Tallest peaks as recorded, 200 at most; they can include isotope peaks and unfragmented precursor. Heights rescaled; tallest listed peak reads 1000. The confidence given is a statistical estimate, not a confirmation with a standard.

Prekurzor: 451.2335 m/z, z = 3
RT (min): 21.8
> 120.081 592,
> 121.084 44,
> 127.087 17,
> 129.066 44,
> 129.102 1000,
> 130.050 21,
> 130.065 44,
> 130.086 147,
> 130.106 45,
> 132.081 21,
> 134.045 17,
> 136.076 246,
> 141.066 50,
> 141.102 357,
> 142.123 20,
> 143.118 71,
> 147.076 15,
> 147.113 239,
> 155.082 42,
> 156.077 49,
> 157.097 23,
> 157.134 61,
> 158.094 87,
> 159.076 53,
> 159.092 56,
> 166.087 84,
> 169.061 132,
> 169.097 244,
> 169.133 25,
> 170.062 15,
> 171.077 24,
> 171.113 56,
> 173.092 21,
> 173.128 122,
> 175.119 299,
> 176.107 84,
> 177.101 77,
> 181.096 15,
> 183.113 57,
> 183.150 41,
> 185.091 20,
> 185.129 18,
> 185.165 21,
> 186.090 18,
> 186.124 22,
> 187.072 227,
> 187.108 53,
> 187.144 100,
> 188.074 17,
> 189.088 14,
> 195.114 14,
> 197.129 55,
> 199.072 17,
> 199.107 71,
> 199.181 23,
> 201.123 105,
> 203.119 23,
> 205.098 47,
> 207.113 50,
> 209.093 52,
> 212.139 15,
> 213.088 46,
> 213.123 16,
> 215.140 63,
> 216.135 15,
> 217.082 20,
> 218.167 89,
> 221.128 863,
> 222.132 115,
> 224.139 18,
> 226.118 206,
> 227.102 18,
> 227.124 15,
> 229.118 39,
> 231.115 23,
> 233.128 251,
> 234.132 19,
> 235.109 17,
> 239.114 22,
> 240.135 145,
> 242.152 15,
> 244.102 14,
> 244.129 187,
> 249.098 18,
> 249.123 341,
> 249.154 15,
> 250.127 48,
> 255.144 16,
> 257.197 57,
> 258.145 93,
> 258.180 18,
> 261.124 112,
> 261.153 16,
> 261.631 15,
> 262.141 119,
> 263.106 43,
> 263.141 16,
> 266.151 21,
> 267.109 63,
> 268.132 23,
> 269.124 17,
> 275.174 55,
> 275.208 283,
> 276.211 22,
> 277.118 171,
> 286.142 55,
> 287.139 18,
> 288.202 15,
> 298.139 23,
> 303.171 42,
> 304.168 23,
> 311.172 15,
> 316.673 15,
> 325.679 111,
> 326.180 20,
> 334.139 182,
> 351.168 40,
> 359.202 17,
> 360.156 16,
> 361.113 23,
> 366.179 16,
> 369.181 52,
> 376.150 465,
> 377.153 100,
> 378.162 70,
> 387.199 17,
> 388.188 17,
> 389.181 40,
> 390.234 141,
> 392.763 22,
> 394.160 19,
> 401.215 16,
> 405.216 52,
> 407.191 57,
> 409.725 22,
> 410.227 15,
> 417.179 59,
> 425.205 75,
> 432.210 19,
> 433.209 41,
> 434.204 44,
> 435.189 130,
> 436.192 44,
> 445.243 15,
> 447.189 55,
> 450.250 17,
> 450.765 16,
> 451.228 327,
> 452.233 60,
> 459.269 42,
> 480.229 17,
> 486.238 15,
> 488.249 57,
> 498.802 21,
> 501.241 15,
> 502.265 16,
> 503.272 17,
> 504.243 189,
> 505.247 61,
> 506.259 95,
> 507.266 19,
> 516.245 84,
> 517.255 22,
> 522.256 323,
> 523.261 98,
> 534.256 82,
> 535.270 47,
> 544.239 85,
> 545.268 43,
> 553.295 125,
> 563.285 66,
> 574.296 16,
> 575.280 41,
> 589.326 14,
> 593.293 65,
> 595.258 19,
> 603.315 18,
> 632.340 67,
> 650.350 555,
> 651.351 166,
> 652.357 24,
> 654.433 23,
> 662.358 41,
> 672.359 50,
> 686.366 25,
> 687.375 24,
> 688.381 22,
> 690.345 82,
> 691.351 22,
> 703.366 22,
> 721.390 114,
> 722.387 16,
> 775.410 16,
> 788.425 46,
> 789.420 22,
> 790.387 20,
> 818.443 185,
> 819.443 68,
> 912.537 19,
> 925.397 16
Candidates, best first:
1. TFEGVPAPYDKK	99%
Calculated mass: 1350.6820 Da
Precursor error: -2.4 ppm
Intensity explained: 50%
Bonds covered: 10 of 11
Source protein: 60S ribosomal protein (AA0117_g7204, A0A177DWA3)
Residues the ladder does not order: T1-F2
Peak assignments: F immonium 120.081, F immonium isotope 121.084, y(1)-H2O 129.102, y(1)-NH3 130.086, Y immonium 136.076, y(1) 147.113, y(3)-NH3^2 187.108, a(2) 221.128, a(2) isotope 222.132, b(2)-H2O 231.115, b(2) 249.123, b(2) isotope 250.127, y(2)-H2O 257.197, y(2)-NH3 258.180, int. PAP 266.151, y(2) 275.208, y(2) isotope 276.211, int. EGV 286.142, y(5)-H2O^2 316.673, y(5)^2 325.679, y(5)^2 isotope 326.180, int. FEG 334.139, b(3)-H2O 360.156, int. PYD 376.150, int. PYD isotope 377.153, b(3) 378.162, y(3) 390.234, y(7)-NH3^2 401.215, a(4) 407.191, y(7)^2 409.725, y(7)^2 isotope 410.227, b(4)-H2O 417.179, int. FEGV 433.209, b(4) 435.189, b(4) isotope 436.192, int. APYD 447.189, int. PYDK 504.243, int. PYDK isotope 505.247, a(5) 506.259, a(5) isotope 507.266, b(5)-H2O 516.245, b(5) 534.256, int. PAPYD 544.239, y(4) 553.295, y(5)-H2O 632.340, y(5) 650.350, y(5) isotope 651.351, y(5) 2nd isotope 652.357, y(6) 721.390, y(6) isotope 722.387, y(7) 818.443, y(7) isotope 819.443

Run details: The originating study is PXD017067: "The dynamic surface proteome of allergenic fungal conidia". Recorded for this sample: organism: Alternaria alternata; material: resting conidia. The protease used was trypsin. MS instrument: Q Exactive.